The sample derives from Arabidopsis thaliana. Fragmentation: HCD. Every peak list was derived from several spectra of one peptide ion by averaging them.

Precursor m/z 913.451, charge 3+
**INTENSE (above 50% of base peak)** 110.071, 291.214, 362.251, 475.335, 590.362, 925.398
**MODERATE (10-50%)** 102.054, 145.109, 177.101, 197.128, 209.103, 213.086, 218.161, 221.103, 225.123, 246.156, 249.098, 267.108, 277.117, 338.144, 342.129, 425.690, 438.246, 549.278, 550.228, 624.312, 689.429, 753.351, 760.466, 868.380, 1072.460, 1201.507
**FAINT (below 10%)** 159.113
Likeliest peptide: [iTRAQ4plex]-TGYTGEDGFEISVPDEHAVDLAK[iTRAQ4plex] [0.99]
Mods: an iTRAQ 4-plex tag on the N-terminus and an iTRAQ 4-plex tag on K23
Molecular formula: C115[13C]6H184N28[15N]2O42
Theoretical neutral mass: 2737.3326 Da
Explained intensity: 93%
Cleavages seen: 13 of 22
Protein: Aminomethyltransferase, mitochondrial (GDCST, O65396)
Location: 226-248
Assignments: 291.214 y1, 475.335 y3, 362.251 y2, 925.398 b8, 110.071 imm H, 590.362 y4, 689.429 y5, 760.466 y6, 438.246 a3, 868.380 b7, 213.086 internal-PD, 249.098 internal-EH-H2O, 145.109 tag ion, 753.351 b6, 267.108 internal-EH, 209.103 internal-HA, 549.278 b4-H2O, 342.129 internal-PDE, 550.228 internal-PDEHA, 1201.507 b10, 197.128 internal-VP, 218.161 a1, 624.312 b5, 1072.460 b9, 338.144 internal-EHA, 102.054 imm E, 277.117 internal-FE, 246.156 b1